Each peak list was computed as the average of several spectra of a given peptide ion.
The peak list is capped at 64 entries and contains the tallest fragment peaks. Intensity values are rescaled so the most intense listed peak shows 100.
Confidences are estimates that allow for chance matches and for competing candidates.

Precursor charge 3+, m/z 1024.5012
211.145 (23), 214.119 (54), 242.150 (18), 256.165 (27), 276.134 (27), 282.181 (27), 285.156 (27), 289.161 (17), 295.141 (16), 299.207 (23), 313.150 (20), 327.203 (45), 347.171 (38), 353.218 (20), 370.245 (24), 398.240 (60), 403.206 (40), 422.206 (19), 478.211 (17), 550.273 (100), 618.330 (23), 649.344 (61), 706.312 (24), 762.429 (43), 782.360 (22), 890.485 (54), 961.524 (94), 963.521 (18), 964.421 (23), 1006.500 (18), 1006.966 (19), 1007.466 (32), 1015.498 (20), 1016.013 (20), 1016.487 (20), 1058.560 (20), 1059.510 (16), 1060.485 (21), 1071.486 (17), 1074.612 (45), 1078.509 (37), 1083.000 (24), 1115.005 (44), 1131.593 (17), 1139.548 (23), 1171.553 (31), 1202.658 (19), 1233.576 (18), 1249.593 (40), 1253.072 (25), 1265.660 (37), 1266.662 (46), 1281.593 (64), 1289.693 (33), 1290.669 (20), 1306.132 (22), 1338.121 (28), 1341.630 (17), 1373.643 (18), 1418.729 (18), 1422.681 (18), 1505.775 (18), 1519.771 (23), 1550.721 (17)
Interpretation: FQAMIDSGNIPSQYTESQLAQLVFNNR
Reliability: 99%
Alternative assignments: none
Modified residues: none
Molecular formula: C134H207N37O44S
Monoisotopic mass: 3070.4818 Da
Organism: Escherichia coli
Annotated peaks: 289.161 [y2 +NR] | 403.206 [y3 +N] | 550.273 [y4 +F] | 649.344 [y5 +V] | 762.429 [y6 +L] | 890.485 [y7 +Q] | 961.524 [y8 +A] | 1074.612 [y9 +L] | 1202.658 [y10 +Q] | 1289.693 [y11 +S] | 1418.729 [y12 +E] | 1519.771 [y13 +T] | 276.134 [b2 +FQ] | 347.171 [b3 +A] | 478.211 [b4 +M] | 706.312 [b6 +ID] | 964.421 [b9 +SGN] | 1059.510 [b10-H2O] | 1060.485 [b10-NH3] | 285.156 [internal GNI] | 295.141 [internal PSQ-H2O] | 313.150 [internal PSQ]

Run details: This one is from Escherichia coli. MS/MS fragmentation: HCD.